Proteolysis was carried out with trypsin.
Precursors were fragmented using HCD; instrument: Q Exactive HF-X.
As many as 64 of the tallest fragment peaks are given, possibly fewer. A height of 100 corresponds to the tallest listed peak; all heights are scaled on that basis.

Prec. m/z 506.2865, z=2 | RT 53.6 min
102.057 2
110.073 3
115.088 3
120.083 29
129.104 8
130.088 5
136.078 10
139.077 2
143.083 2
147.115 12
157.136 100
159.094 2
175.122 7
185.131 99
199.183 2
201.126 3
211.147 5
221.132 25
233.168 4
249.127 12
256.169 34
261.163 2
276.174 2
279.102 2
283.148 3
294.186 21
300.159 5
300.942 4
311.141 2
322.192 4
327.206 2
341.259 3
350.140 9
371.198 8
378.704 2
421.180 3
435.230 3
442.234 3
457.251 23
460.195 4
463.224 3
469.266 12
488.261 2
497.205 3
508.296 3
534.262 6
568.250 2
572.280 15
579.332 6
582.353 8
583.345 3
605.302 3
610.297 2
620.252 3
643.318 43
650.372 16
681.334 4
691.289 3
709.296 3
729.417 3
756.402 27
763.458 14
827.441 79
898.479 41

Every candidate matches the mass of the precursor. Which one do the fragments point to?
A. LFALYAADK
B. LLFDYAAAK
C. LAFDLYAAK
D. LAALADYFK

Best fit: D
Looking at matched b and y ions, we get 3 for A, 2 for B, 4 for C and 11 for D.

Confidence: 99%
Annotated peaks: 157.136 = a2, 185.131 = b2, 827.441 = y7, 643.318 = y5, 898.479 = y8, 256.169 = b3, 120.083 = imm. F, 756.402 = y6, 457.251 = y3, 294.186 = y2, 572.280 = y4, 147.115 = y1, 136.078 = imm. Y, 350.140 = internal ADY, 371.198 = internal ALAD, 129.104 = y1-H2O, 300.159 = internal LAD, 130.088 = y1-NH3, 463.224 = internal LADY, 283.148 = internal YF-CO, 115.088 = internal AA-CO, 143.083 = internal AA, 327.206 = internal AALA, 279.102 = internal DY, 276.174 = y2-H2O, 311.141 = internal YF, 378.704 = y6^2